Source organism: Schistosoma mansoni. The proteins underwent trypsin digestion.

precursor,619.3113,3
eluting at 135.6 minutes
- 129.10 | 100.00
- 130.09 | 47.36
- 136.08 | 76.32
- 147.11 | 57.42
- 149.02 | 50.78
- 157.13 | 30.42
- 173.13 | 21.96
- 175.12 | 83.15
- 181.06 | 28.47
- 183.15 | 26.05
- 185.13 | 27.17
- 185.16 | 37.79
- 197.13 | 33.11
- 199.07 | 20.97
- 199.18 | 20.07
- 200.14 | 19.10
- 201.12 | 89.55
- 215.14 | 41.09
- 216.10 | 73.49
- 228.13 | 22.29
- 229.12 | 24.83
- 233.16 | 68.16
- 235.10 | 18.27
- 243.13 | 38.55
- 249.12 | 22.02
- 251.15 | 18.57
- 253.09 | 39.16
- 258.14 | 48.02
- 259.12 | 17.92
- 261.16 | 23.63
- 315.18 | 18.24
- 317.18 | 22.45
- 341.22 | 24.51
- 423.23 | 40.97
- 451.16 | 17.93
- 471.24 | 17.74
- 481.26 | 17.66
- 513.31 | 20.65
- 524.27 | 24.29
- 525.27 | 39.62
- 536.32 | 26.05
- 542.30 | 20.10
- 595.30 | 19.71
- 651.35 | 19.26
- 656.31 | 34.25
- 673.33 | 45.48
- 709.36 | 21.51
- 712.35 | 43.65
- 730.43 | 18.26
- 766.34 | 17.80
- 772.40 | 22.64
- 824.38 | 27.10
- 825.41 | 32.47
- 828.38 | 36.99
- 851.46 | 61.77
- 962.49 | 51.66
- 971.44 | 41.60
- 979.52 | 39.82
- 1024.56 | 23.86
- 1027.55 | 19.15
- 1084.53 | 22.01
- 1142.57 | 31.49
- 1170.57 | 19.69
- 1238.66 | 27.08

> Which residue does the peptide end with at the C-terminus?
K, lysine.

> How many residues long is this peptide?
Its length is 16 residues.

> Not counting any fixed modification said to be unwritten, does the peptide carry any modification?
Nope.

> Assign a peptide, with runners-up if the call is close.
1. DKLANMVLFDNATFEK - 0.98

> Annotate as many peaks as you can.
- y(1), 147.11
- y(3), 423.23
- y(4), 524.27
- y(5), 595.30
- y(6), 709.36
- y(7), 824.38
- y(8), 971.44
- y(9), 1084.53
- b(5), 542.30
- b(6), 673.33
- b(7), 772.40
- y(1)-H2O, 129.10
- y(1)-NH3, 130.09
- y(2)-H2O, 258.14
- b(5)-NH3, 525.27
- b(6)-NH3, 656.31

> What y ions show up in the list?
y1, y3, y4, y5, y6, y7, y8 and y9.

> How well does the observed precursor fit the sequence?
Theory gives m/z 619.3135; the error is then -3.5 ppm.

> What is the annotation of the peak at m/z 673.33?
At m/z 673.33 the ion is b(6), which denotes the first 6 residues (DKLANM), charge 1+.

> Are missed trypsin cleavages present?
1 missed, following K2.